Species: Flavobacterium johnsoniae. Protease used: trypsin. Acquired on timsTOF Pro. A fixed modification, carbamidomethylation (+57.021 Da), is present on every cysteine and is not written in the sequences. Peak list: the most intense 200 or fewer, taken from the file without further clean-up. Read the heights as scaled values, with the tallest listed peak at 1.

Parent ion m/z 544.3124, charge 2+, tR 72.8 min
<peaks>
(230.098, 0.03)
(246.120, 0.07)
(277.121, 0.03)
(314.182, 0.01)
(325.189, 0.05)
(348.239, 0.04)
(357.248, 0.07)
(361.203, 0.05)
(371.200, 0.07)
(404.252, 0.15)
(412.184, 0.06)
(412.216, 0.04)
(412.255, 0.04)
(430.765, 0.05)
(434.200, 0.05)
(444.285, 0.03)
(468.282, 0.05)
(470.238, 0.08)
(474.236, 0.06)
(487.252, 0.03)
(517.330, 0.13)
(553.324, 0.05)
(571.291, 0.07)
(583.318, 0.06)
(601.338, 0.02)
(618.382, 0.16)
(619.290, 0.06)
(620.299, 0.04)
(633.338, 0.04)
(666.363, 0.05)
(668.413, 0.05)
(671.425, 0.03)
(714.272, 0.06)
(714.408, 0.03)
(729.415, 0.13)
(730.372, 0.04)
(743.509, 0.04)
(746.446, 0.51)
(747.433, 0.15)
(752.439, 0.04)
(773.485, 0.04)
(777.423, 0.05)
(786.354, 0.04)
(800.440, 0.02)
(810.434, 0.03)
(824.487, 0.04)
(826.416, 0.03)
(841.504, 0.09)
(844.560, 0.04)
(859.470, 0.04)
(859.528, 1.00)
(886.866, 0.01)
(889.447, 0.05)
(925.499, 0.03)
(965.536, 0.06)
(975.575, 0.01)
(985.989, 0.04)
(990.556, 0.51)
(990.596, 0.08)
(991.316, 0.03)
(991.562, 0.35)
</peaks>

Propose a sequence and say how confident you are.
PMIQTIGSLK 99%

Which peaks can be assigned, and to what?
859.528 (y8), 990.556 (y9), 746.446 (y7), 991.562 (y9 M+1), 618.382 (y6), 404.252 (y4), 517.330 (y5), 729.415 (y7-17), 841.504 (y8-18), 470.238 (b4), 571.291 (b5), 474.236 (int. MIQT), 666.363 (b6-18)

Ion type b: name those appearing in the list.
b4 and b5.